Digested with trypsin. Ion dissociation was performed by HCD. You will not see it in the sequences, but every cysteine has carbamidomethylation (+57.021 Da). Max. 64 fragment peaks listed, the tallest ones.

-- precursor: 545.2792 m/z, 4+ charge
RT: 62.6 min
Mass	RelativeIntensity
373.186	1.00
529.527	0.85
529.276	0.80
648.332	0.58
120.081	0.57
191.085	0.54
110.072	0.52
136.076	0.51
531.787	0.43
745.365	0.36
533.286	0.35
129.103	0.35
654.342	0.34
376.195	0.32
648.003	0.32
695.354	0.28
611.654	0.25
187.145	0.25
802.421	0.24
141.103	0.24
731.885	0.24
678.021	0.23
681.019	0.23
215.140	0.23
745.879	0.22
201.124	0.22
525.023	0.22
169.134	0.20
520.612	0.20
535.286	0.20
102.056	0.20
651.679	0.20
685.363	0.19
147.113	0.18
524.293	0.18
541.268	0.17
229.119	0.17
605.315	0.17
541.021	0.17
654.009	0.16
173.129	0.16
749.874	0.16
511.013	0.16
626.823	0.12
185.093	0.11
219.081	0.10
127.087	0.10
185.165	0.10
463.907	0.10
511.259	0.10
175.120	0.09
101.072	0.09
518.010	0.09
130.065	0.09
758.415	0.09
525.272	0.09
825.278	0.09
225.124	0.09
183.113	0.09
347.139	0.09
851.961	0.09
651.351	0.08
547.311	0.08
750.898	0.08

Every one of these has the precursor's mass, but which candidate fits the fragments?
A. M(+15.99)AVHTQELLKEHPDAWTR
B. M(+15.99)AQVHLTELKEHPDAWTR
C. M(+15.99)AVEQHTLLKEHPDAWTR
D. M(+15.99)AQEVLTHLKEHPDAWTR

Final answer: D, M(+15.99)AQEVLTHLKEHPDAWTR. Series b and y, matched ions: 7 for A, 8 for B, 9 for C and 14 for D.

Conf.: 99%
Labelled peaks: 373.186 y6^2 | 529.527 p-CH4SO^4+i | 529.276 p-CH4SO^4 | 191.085 a2 | 110.072 immonium H | 745.365 y6 | 533.286 y4 | 654.342 y16^3+i | 695.354 y11^2 | 802.421 y13^2 | 745.879 y12^2 | 535.286 y13^3 | 102.056 immonium E | 541.268 p-NH3^4+i | 541.021 p-NH3^4 | 654.009 y16^3 | 626.823 y10^2 | 219.081 b2 | 463.907 y11^3 | 511.259 b9-H2O^2 | 175.120 y1 | 101.072 immonium Q | 347.139 b3 | 851.961 y14^2